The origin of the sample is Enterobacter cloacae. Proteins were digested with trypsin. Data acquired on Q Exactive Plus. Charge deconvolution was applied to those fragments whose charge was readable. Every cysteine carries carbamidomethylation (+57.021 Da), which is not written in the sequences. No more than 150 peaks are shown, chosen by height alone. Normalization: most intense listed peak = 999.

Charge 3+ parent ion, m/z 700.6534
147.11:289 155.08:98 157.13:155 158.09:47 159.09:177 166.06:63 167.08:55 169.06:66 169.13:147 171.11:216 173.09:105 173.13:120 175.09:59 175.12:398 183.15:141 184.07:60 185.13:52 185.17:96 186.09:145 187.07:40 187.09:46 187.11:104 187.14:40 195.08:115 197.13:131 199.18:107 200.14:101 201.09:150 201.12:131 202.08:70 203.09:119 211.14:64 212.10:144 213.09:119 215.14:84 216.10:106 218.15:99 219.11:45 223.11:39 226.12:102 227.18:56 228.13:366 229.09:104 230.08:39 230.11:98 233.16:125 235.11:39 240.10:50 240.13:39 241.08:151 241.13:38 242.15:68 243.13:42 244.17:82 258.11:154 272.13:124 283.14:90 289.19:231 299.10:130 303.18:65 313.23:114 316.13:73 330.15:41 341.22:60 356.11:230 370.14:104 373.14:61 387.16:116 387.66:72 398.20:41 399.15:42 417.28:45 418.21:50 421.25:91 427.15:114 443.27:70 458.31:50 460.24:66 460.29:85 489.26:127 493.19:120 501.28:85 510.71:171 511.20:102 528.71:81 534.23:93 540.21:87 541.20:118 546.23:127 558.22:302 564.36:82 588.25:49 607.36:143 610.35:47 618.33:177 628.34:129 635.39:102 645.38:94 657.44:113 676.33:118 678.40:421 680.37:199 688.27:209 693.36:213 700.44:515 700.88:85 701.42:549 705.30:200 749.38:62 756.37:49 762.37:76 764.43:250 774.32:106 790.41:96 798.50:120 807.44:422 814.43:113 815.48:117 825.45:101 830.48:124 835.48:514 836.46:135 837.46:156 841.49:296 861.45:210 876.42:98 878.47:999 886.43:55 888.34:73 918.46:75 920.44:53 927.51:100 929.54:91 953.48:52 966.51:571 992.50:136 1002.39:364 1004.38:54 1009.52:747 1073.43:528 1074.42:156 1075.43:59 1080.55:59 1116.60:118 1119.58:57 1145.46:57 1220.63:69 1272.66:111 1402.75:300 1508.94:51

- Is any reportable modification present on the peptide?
  Yes, list carbamylation on K16.

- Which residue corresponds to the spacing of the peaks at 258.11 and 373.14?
  The distance between the peaks is 115.03, which fits the residue mass of aspartate (D), 115.03.

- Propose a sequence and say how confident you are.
  QEDANFSNNAMAEAFK[+43.0058]AAK
Conf.: probable

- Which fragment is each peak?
  147.11 [y1], 218.15 [y2], 289.19 [y3], 460.29 [y4], 607.36 [y5], 678.40 [y6], 807.44 [y7], 878.47 [y8], 1009.52 [y9], 1080.55 [y10], 258.11 [b2], 373.14 [b3], 558.22 [b5], 200.14 [y2-H2O], 201.12 [y2-NH3], 443.27 [y4-NH3], 790.41 [y7-NH3], 861.45 [y8-NH3], 992.50 [y9-NH3], 240.10 [b2-H2O], 241.08 [b2-NH3], 356.11 [b3-NH3], 427.15 [b4-NH3], 540.21 [b5-H2O], 541.20 [b5-NH3], 688.27 [b6-NH3], 774.32 [b7-H2O], 1002.39 [b9-H2O], 1073.43 [b10-H2O], 230.11 [a2], 272.13 [int AEA], 316.13 [int SNN], 387.16 [int SNNA]

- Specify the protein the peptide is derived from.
  30S ribosomal protein S1 (rpsA, A0A144M1H7), residues 537 to 555.